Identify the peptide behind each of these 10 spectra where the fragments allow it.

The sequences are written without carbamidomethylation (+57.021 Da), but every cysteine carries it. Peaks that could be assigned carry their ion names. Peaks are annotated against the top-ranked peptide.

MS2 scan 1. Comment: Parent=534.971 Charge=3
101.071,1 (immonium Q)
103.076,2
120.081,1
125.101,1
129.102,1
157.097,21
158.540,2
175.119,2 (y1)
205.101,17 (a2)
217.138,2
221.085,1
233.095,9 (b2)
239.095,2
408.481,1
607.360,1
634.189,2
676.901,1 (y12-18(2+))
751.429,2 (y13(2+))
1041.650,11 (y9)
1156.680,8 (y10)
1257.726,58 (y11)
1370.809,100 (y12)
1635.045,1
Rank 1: TMITDSLAVVLQRR - 0.90
Matched intensity: 84%; Protein: Beta-galactosidase (lacZ, Q8X685); Precursor neutral mass: 1601.891 Da

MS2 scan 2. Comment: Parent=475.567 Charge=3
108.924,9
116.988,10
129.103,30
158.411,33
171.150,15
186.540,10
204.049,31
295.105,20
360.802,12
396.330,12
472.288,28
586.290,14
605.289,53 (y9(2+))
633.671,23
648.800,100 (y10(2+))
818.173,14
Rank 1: KSYQMNPMNRR - 0.60
Precursor neutral mass: 1423.679 Da

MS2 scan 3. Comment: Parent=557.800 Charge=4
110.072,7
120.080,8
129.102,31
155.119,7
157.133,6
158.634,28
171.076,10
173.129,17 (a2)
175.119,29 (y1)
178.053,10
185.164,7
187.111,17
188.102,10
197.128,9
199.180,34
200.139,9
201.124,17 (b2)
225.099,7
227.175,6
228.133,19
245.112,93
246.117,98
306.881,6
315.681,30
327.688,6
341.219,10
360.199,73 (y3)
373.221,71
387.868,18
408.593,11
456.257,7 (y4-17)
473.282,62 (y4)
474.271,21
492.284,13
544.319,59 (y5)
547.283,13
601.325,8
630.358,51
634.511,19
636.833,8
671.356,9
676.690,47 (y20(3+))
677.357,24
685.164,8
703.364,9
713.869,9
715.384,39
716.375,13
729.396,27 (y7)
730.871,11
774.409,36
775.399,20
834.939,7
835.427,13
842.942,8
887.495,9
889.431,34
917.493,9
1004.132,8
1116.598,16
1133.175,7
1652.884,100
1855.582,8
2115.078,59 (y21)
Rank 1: LSSGLRINSAKDDAAGQAIANR - 0.90
Matched intensity: 26%; Protein: Flagellin (fliC, P04949); Precursor neutral mass: 2227.171 Da

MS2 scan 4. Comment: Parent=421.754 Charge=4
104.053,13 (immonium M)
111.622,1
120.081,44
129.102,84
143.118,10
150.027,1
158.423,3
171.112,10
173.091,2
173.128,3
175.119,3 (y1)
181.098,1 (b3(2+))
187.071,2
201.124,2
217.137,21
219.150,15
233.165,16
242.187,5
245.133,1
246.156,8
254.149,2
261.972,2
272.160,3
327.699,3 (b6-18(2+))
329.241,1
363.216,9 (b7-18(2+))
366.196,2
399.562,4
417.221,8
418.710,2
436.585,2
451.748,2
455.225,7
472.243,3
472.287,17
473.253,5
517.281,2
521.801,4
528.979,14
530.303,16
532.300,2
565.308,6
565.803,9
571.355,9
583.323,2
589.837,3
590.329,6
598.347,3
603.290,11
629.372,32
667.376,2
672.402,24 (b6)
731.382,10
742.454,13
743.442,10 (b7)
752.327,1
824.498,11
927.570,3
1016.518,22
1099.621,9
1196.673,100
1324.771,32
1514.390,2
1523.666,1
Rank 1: MKTLVVALGGNALLQR - 0.90
Matched intensity: 9%; Protein: Carbamate kinase (allK, Q8XCV5); Precursor neutral mass: 1682.987 Da

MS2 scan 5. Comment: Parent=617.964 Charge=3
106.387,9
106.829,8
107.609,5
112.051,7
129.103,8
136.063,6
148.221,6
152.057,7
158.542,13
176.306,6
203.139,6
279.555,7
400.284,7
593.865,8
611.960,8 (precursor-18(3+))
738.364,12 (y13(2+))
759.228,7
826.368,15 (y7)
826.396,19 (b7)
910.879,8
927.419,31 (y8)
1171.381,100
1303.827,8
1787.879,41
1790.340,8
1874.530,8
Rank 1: M(+15.99)TQGRVHVTDYTNASR - 0.90
Matched intensity: 23%; Protein: Glycerol kinase (glpK, P0A6F4); Precursor neutral mass: 1850.870 Da

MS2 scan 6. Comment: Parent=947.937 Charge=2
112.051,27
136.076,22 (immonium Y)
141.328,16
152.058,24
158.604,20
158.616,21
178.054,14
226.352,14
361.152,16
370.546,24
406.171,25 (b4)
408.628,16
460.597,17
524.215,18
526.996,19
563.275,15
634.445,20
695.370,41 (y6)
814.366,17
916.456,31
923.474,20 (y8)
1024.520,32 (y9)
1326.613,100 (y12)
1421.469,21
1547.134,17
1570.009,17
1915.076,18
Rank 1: FSGNYGNMTEVSYQVAK - 0.90
Matched intensity: 37%; Protein: Protein YdgH (ydgH, P76177); Precursor neutral mass: 1893.859 Da

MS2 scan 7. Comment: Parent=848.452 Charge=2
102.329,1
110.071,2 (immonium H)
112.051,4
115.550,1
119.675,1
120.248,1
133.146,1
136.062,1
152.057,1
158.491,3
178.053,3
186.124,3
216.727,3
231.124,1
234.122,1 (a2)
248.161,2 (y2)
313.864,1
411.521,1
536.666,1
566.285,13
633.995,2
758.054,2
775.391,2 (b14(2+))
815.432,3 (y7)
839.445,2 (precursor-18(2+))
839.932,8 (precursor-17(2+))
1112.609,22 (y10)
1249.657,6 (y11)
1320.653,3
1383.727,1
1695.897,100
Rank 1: NFGKHPVTPWGVQTK - 0.90
Matched intensity: 24%; Protein: Large ribosomal subunit protein uL2 (rplB, P60424); Precursor neutral mass: 1694.889 Da

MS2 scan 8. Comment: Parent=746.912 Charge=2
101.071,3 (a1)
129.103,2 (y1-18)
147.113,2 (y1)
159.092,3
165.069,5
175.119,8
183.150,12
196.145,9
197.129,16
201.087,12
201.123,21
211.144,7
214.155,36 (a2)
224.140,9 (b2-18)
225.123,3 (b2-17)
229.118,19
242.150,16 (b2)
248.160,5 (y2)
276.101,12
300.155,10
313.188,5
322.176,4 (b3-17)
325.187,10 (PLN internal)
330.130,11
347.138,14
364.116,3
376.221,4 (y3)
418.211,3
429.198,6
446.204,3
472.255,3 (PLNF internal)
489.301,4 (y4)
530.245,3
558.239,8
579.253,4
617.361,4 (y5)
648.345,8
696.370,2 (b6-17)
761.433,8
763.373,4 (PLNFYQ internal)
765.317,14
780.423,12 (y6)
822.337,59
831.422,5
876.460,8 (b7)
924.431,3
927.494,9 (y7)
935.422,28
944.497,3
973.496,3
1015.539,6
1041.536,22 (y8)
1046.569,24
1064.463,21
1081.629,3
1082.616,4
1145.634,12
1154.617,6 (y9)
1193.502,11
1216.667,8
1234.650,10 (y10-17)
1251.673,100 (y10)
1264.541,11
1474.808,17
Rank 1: QLPLNFYQIQTK - 0.99
Matched intensity: 39%; Protein: Proline--tRNA ligase (proS, Q8X8W2); Precursor neutral mass: 1491.809 Da

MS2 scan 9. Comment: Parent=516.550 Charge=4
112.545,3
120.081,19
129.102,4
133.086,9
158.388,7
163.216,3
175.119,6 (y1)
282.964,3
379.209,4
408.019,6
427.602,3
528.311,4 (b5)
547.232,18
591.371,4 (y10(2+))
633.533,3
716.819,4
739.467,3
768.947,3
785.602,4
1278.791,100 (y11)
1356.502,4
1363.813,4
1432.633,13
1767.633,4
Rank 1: TGKQLPCPAELLRLTIPR - 0.60
Precursor neutral mass: 2062.171 Da

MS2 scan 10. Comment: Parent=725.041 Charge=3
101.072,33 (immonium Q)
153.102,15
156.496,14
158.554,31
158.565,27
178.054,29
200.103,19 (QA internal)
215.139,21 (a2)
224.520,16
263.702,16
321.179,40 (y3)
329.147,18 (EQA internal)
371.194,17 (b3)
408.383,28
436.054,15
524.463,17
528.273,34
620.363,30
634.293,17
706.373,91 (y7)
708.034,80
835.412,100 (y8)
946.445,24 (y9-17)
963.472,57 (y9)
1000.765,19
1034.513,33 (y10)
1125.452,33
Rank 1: ELQQLKEQAAAQESANLSSK - 0.90
Matched intensity: 52%; Protein: Alanine--tRNA ligase (alaS, Q8X3W8); Precursor neutral mass: 2172.101 Da

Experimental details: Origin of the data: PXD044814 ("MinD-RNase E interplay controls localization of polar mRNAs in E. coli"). Biological source: Escherichia coli. Digestion protease: trypsin. Analysis was carried out on Q Exactive Plus. Multiply charged fragments may be listed at their singly charged m/z, since the data were charge-deconvoluted.